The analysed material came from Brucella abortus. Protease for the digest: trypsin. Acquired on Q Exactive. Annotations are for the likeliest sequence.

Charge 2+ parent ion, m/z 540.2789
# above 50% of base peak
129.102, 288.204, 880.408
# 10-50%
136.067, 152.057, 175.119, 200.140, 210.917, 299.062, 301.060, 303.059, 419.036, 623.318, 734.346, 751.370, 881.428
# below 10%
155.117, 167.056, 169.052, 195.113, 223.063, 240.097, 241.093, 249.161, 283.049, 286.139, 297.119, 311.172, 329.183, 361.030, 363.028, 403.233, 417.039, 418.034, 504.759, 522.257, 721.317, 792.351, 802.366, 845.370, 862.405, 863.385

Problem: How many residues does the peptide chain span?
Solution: Residue count: 9.

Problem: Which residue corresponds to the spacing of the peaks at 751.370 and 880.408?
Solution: Gap: 129.038 | Match: glutamate (E) | Residue mass: 129.043

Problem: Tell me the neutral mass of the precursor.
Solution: 1078.543 Da, the result of (m/z minus 1.00728) times 2.

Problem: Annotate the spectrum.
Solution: 175.119 is y1, 200.140 is b2, 288.204 is y2, 311.172 is b3-18, 329.183 is b3, 403.233 is y3, 504.759 is y8^2+, 623.318 is y5, 734.346 is y6-17, 751.370 is y6, 792.351 is b7, 862.405 is y7-18, 863.385 is y7-17, 880.408 is y7

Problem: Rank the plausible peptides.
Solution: {"AKEQGYDIR": "firm"}

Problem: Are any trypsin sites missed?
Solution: Uncut after K2; total 1.

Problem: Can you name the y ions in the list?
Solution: y1, y2, y3, y5, y6, y7 and y8.